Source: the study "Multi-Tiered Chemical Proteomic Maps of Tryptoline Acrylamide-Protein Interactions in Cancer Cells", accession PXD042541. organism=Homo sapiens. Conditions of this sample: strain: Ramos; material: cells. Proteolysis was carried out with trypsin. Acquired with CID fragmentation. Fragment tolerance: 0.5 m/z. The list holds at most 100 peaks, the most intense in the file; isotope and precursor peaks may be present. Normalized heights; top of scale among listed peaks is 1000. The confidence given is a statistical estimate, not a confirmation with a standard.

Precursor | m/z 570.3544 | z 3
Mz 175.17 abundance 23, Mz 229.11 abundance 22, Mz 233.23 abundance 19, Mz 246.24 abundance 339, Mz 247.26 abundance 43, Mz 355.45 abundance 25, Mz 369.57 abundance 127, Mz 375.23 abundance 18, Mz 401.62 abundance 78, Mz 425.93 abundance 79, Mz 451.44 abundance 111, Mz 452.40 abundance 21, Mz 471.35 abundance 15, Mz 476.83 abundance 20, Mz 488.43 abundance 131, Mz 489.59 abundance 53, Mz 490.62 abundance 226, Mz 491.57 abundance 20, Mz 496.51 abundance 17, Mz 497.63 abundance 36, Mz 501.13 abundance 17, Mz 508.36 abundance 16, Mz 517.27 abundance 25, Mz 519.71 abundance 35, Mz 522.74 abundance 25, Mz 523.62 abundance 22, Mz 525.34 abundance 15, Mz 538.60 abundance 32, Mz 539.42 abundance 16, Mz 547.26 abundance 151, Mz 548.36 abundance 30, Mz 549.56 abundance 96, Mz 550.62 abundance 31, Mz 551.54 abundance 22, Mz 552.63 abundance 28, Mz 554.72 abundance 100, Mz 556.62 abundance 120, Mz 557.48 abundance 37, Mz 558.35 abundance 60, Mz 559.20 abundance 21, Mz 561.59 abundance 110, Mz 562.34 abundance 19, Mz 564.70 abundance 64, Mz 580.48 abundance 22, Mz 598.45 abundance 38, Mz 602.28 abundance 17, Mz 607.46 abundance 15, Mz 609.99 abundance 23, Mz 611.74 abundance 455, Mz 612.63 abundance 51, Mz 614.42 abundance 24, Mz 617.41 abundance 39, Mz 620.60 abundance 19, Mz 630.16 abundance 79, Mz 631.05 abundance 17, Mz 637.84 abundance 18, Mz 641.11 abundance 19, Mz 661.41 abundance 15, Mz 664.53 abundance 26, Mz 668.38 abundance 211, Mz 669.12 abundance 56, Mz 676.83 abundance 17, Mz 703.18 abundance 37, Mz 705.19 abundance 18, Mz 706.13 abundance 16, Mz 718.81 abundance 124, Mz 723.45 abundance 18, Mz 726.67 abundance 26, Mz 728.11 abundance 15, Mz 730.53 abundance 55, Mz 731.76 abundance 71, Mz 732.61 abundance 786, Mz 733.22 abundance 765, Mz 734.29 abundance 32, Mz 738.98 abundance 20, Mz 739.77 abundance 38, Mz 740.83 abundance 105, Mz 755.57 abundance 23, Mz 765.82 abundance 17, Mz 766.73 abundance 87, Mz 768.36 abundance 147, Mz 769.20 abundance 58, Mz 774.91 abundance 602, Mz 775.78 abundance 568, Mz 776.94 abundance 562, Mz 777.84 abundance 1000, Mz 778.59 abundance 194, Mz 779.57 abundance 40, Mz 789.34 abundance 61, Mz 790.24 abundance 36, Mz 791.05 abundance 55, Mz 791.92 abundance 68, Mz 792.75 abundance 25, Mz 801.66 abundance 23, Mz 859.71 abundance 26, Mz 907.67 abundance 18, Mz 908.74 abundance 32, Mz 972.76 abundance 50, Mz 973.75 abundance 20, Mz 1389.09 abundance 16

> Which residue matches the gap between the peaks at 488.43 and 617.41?
The residue mass of glutamate (E) is 129.04, which matches the gap of 128.98.

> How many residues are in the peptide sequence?
Residue count: 9.

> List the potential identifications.
1. (tmtpro)-K(tmtpro)LEIEIEAR (prob. 0.99)

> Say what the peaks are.
175.17,y1
229.11,y2-NH3
246.24,y2
369.57,b1++
425.93,b2++
488.43,y4
489.59,y4 isotope
490.62,b3++
547.26,b4++
611.74,b5++
617.41,y5
668.38,b6++
730.53,y6
732.61,b7++
768.36,b8++

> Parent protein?
Abnormal spindle-like microcephaly-associated protein (ASPM, Q8IZT6), residues 784 to 792.

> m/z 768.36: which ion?
m/z 768.36, ion b8++, the first 8 residues (KLEIEIEA), charge 2+.

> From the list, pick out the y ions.
y1, y2, y4, y5 and y6.

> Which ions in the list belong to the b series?
b1, b2, b3, b4, b5, b6, b7 and b8.